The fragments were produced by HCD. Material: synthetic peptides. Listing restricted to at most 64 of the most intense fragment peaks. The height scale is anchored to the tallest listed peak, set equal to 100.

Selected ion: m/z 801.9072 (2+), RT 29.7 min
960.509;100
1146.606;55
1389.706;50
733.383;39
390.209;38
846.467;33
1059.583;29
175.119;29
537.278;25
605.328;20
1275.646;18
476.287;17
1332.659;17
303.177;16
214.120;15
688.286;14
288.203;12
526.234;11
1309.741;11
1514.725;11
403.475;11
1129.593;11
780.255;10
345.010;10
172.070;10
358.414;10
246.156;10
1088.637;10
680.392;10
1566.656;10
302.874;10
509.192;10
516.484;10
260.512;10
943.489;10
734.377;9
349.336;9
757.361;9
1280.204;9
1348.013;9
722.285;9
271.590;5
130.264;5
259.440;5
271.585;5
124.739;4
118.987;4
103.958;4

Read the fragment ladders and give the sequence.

The precursor at m/z 801.9072 with charge 2+ has a neutral mass of 1601.800 Da.

From a start of water plus a proton (19.018), the y ions read from the C-terminal end:
y1 175.119: +156.101 = R
y2 288.203: +113.084 = L/I
y4 476.287: +188.084 = tentatively S + T, order unknown
y5 605.328: +129.041 = E
y6 733.383: +128.055 = Q
y7 846.467: +113.084 = L/I
y8 960.509: +114.042 = N
y9 1059.583: +99.074 = V
y10 1146.606: +87.023 = S
y11 1275.646: +129.040 = E
y12 1332.659: +57.013 = G
From the final y ion to the full peptide (MH+): 270.15 = tentatively N + R, order unknown

b-ion ladder, read starting at the N-terminus, from a single proton (1.007):
b2 214.120: +213.113 = tentatively G + R, or N + V, order unknown
b 757.361: +543.241 = a stretch that the mass alone does not identify

b 214.120 plus y 1332.659 differs from the neutral mass plus two protons by 57.04 = G

From these steps alone: [213.113 Da]GGESVNLQE[188.084 Da]LR. Mass does not tell L from I, so L stands for either.

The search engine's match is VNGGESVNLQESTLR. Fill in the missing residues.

213.113: VN, 213.111 by calculation
188.084: ST, 188.080 by calculation
Peptide mass: 1601.801 Da (calculated).

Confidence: high
Peaks accounted for:
m/z 175.119: y1
m/z 288.203: y2
m/z 476.287: y4
m/z 605.328: y5
m/z 733.383: y6
m/z 846.467: y7
m/z 960.509: y8
m/z 1059.583: y9
m/z 1146.606: y10
m/z 1275.646: y11
m/z 1332.659: y12
m/z 1389.706: y13
m/z 214.120: b2
m/z 757.361: b8
m/z 943.489: y8-NH3
m/z 1129.593: y10-NH3
m/z 526.234: b6-H2O
m/z 172.070: int(NG)